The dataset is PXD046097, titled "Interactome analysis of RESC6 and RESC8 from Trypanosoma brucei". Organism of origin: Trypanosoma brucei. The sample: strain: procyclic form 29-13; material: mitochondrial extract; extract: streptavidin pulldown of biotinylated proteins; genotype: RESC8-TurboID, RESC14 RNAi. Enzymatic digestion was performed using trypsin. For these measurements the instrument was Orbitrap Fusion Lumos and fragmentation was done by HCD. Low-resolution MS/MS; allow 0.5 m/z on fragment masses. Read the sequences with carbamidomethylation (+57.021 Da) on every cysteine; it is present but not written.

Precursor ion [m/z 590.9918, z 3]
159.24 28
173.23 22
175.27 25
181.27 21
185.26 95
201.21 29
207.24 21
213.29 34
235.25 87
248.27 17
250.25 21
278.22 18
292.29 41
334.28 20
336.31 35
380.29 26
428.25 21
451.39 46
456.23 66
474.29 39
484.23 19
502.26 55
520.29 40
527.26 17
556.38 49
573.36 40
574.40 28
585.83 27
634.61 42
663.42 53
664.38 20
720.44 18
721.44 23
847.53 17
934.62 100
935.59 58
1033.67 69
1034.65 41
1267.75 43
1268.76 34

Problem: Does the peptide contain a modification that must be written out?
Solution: The answer is no.

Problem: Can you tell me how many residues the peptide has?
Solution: Its length is 15 residues.

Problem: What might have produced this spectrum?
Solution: VLYQPHVSALPDIYR
How sure: very strong, 99%

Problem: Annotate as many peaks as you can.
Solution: 175.27 -> y1; 185.26 -> a2; 213.29 -> b2; 451.39 -> y3; 585.83 -> y10^2; 634.61 -> y11^2; 663.42 -> y5; 664.38 -> y5 iso1; 720.44 -> b6-H2O; 721.44 -> b6-NH3; 847.53 -> y7; 934.62 -> y8; 935.59 -> y8 iso1; 1033.67 -> y9; 1034.65 -> y9 iso1; 1267.75 -> y11; 1268.76 -> y11 iso1

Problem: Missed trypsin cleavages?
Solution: No.

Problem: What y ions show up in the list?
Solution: y1, y3, y5, y7, y8, y9, y10 and y11.

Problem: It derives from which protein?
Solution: Prohibitin (Tb10.70.2920, Q4FKP3), residues 115 to 129.

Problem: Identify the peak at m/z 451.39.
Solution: The m/z 451.39 peak is y3, meaning the last 3 residues (IYR), charge 1+.